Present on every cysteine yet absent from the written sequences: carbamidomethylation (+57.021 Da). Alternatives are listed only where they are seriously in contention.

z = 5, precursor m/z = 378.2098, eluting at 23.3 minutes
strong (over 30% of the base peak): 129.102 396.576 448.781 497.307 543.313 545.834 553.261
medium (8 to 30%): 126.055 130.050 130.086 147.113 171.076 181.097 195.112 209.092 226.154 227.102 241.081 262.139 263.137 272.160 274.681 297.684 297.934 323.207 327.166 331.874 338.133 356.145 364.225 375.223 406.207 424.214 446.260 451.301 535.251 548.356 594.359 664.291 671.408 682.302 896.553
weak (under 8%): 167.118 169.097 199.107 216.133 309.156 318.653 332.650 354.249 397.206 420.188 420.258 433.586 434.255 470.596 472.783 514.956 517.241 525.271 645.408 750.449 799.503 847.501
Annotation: y1-H2O+ at 129.102, y1-NH3+ at 130.086, y1+ at 147.113, int(PP-CO) at 167.118, int(PA) at 169.097, int(PP) at 195.112, int(PE-CO) at 199.107, int(PE-H2O) at 209.092, int(SK) at 216.133, int(KP) at 226.154, int(PE) at 227.102, y2+ at 262.139, y5++ at 272.160, int(PPK) at 323.207, b3-H2O+ at 327.166, y9+++ at 331.874, int(PEE-H2O) at 338.133, int(PKK) at 354.249, int(PEE) at 356.145, y10+++ at 364.225, y3+ at 375.223, y11+++ at 396.576, int(PALD) at 397.206, b11+++ at 406.207, int(PPPK) at 420.258, b4-H2O+ at 424.214, y4+ at 446.260, y8++ at 448.781, int(PPKK) at 451.301, y9++ at 497.307, y14+++ at 514.956, y5+ at 543.313, y10++ at 545.834, int(PPPKK) at 548.356, b5-H2O+ at 553.261, y11++ at 594.359, int(PPPPKK) at 645.408, y6+ at 671.408, b6-H2O+ at 682.302, y7+ at 799.503, y8+ at 896.553
Ranked matches: {"ESKPEEPPPPKKPALDK": "99%"}
Modified residues: none | Calculated mass: 1886.0149 Da | Bond coverage: 12 of 16 | Protein: Menin (MEN1, O00255) | Measured neutral mass: 1886.013 Da

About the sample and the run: The sample was obtained from Homo sapiens. The digesting enzyme was trypsin. Fragmentation | HCD.